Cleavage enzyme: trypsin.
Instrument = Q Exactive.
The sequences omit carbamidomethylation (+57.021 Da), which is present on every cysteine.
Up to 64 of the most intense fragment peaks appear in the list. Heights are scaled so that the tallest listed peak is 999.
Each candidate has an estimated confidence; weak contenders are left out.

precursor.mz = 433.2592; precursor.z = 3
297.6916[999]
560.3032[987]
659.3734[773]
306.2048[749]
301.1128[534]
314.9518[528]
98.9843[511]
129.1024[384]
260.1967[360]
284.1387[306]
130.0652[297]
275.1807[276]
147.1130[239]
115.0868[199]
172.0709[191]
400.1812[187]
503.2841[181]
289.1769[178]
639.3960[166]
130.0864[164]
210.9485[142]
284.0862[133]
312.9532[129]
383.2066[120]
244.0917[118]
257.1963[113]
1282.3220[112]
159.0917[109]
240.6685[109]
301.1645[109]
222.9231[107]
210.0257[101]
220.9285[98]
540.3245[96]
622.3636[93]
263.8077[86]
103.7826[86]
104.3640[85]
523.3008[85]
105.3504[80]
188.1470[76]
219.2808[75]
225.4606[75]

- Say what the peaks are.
  y1 +K: 147.11
y2 +I: 260.20
y4 +NE: 503.28
y5 +G: 560.30
y6 +V: 659.37
b2 +KK: 257.20
b2²⁺: 129.10
b4 +PW: 540.32
b5 +V: 639.40
y1-NH3: 130.09
b4-NH3: 523.30
b5-NH3: 622.36
internal GNE: 301.11
internal PWV: 383.21
internal VGNE: 400.18
W immonium: 159.09

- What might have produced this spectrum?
  #1 KKPWVVGNEIK, 99%